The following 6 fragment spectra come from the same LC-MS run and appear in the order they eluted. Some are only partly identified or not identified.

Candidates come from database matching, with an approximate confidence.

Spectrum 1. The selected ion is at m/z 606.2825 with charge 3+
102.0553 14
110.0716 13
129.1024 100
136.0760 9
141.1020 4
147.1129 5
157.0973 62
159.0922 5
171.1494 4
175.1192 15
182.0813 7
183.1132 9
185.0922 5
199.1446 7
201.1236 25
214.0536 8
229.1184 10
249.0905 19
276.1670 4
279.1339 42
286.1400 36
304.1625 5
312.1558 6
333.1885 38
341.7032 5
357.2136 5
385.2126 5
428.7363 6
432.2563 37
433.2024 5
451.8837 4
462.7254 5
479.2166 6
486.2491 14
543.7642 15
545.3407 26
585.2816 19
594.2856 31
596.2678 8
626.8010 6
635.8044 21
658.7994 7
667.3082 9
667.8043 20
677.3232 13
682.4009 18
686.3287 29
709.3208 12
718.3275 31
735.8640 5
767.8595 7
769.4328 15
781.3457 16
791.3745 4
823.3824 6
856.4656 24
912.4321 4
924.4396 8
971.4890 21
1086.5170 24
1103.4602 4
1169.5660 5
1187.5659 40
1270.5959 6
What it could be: unidentified

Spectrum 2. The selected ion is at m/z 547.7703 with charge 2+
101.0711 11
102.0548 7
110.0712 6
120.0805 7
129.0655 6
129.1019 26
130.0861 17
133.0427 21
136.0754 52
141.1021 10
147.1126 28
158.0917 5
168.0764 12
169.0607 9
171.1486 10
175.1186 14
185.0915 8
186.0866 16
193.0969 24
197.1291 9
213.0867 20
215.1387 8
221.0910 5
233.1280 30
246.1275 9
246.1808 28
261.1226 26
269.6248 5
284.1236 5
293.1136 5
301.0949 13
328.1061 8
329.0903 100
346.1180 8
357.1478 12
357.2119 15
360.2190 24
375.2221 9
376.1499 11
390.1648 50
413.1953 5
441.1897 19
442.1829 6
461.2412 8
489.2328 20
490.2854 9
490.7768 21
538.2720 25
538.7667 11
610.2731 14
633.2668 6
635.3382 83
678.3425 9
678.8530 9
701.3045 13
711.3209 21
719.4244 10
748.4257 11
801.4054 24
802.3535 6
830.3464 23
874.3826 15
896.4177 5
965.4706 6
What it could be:
1. QGC[Carbamidomethyl]IKSSASR via the M+1 peak: 0.90
Formula: C42H76N16O16S
Matched peaks:
a1	101.0711
Imm-C(cam)	133.0427
a2	158.0917
b2-H2O	168.0764
b2-NH3	169.0607
y1	175.1186
b2	186.0866
b3-H2O	328.1061
b3-NH3	329.0903
b3	346.1180
b4-H2O	441.1897
b4-NH3	442.1829
y5-H2O	489.2328
parent-H2O++	538.2720
parent-NH3++	538.7667
y6	635.3382
y7	748.4257
y9	965.4706

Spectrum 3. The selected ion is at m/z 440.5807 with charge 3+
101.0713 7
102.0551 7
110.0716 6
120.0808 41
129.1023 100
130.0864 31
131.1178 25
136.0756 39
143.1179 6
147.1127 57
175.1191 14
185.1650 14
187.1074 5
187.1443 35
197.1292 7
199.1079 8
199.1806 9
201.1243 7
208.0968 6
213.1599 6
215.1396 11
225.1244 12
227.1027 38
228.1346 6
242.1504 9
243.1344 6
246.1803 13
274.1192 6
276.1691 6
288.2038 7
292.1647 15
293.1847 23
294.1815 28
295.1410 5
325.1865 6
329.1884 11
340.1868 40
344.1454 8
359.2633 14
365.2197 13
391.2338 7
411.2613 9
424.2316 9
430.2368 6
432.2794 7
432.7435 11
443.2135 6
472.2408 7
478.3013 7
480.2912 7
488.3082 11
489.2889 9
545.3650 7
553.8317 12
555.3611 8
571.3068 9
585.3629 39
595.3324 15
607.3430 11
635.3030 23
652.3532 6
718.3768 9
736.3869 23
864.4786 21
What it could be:
1. YKVEDVPELVK via the M+1 peak: 0.99
Formula: C61H99N13O19
Matched peaks:
Imm-E	102.0551
y1-H2O	129.1023
y1-NH3	130.0864
Imm-Y	136.0756
y1	147.1127
y2	246.1803
b2	292.1647
y5++	293.1847
int. PEL	340.1868
int. VED	344.1454
y3	359.2633
b3	391.2338
int. VEDV	443.2135
int. KVED	472.2408
y4	488.3082
y5	585.3629
b5	635.3030

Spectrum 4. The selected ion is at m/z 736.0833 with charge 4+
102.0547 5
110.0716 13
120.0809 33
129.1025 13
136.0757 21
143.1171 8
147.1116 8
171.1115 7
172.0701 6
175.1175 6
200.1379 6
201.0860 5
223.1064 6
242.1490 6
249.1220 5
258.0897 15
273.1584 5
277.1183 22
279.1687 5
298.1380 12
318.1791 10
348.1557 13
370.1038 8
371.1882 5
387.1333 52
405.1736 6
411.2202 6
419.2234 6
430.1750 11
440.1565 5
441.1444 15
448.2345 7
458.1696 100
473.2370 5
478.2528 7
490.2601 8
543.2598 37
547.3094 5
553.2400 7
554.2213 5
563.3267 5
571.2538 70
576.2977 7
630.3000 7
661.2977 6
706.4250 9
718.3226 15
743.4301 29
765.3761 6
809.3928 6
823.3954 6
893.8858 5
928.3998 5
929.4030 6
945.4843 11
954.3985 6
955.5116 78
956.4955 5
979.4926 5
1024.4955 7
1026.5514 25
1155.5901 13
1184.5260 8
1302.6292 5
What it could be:
1. NSVC[Carbamidomethyl]HSSTVIANAFMHC[Carbamidomethyl]GTTSDQFLR via the M+1 peak: 0.80
2. another sequence or form: 0.20
Matched peaks:
Imm-H	110.0716
Imm-F	120.0809
y1	175.1175
a3	273.1584
b10++	543.2598
y4	563.3267
y11++	661.2977
y6	765.3761
y16++	928.3998
b9-H2O	954.3985
y9	1024.4955
y10	1184.5260

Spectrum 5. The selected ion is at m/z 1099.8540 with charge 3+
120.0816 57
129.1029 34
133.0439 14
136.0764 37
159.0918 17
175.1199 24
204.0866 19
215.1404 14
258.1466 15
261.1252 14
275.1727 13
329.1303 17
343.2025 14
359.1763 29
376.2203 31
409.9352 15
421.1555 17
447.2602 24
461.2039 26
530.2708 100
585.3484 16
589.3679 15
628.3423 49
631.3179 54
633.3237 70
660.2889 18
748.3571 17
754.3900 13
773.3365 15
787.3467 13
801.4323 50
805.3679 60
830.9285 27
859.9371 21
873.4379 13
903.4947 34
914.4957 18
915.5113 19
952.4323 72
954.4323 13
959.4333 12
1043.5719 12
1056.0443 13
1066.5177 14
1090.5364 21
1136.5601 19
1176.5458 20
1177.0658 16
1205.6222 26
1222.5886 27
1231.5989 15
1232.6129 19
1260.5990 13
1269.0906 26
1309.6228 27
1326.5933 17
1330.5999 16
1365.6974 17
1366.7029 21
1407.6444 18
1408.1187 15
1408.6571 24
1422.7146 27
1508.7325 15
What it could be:
1. VVC[Carbamidomethyl]PYPPC[Carbamidomethyl]SSLMWGPGPGFYQLGLTPGNSR via the M+3 peak: 0.90
Formula: C149H220N38O41S3
Matched peaks:
Imm-F	120.0816
Imm-C(cam)	133.0439
Imm-Y	136.0764
Imm-W	159.0918
y1	175.1199
b3	359.1763
int. C[Carbamidomethyl]PY	421.1555
y5	530.2708
y6	631.3179
y8	801.4323
y16++	830.9285
y11	1205.6222

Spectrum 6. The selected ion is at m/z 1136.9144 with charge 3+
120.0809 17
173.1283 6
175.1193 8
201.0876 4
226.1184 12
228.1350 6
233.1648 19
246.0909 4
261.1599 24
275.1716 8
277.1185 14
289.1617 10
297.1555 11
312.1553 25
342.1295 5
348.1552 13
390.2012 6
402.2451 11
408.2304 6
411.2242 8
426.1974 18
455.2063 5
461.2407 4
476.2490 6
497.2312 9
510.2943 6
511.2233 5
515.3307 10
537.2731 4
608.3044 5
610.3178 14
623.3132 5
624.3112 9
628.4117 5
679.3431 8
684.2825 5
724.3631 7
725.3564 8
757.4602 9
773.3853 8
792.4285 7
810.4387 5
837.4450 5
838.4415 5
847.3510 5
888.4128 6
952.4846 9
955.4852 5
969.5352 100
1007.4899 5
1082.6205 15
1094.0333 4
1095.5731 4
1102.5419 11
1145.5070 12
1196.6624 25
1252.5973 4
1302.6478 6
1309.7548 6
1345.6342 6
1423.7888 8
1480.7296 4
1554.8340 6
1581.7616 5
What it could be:
1. TVPQAEALYN[Deamidated]QEPVDVVMNLNIPDEIIINR: 0.70
2. TVPQAEALYNQ[Deamidated]EPVDVVMNLNIPDEIIINR: 0.20
Matched peaks, assuming the first:
a2	173.1283
y1	175.1193
int. AE	201.0876
int. PQ	226.1184
int. NL	228.1350
int. MN	246.0909
y2	289.1617
int. PQA	297.1555
int. PVD	312.1553
int. PDE	342.1295
y3	402.2451
b4-H2O	408.2304
int. PVDV	411.2242
int. PQAE	426.1974
int. PVDVV	510.2943
y4	515.3307
b6-H2O	608.3044
int. PQAEAL	610.3178
y5	628.4117
b7-H2O	679.3431
y6	757.4602
b8-H2O	792.4285
b8	810.4387
b9-H2O	955.4852
y8	969.5352
y9	1082.6205
y10	1196.6624
y11	1309.7548
b12	1345.6342
y12	1423.7888
y13	1554.8340

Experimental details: The analysed material came from Dreissena rostriformis bugensis. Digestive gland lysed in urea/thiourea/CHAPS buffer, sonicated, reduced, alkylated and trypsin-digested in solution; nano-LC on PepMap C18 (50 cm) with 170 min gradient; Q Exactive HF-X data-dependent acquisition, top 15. The sample: material: digestive gland. Digestion: trypsin. The spectra were recorded on Q Exactive HF-X.